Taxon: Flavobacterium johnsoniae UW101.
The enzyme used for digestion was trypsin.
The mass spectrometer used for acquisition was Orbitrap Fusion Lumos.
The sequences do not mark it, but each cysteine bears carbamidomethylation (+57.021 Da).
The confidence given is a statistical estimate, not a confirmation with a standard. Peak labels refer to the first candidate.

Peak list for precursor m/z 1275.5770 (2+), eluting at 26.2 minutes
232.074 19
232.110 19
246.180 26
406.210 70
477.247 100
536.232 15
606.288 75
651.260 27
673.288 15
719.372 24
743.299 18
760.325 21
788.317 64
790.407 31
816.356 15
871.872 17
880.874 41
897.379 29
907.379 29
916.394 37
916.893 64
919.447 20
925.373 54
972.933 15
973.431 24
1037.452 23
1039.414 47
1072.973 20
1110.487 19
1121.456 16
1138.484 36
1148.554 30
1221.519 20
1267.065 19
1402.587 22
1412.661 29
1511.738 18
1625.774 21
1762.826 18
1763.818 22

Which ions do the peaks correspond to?
246.180 is y2 +VK; 406.210 is y3 +C; 477.247 is y4 +A; 606.288 is y5 +E; 719.372 is y6 +I; 790.407 is y7 +A; 919.447 is y8 +E; 1148.554 is y10 +TQ; 1412.661 is y12 +TY; 1511.738 is y13 +V; 1625.774 is y14 +N; 1762.826 is y15 +H; 536.232 is b4; 651.260 is b5 +D; 788.317 is b6 +H; 925.373 is b7 +H; 1039.414 is b8 +N; 1138.484 is b9 +V; 1402.587 is b11 +TY; 816.356 is b13++ +TQ; 880.874 is b14++ +E; 916.394 is b15++ +A; 972.933 is b16++ +I; 1037.452 is b17++ +E; 1072.973 is b18++ +A; 1121.456 is b9-NH3; 1221.519 is b10-H2O; 871.872 is b14-H2O++; 760.325 is a6; 897.379 is a7; 1110.487 is a9; 1267.065 is precursor-NH3++; 232.074 is internal AC; 916.893 is b15++ 13C; 973.431 is b16++ 13C; 1763.818 is y15 13C

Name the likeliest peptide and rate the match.
- DKYEDHHNVTYTQEAIEACVK 99%

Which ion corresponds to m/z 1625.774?
The signal at m/z 1625.774 is annotated y14: the last 14 residues (NVTYTQEAIEACVK), charge 1+.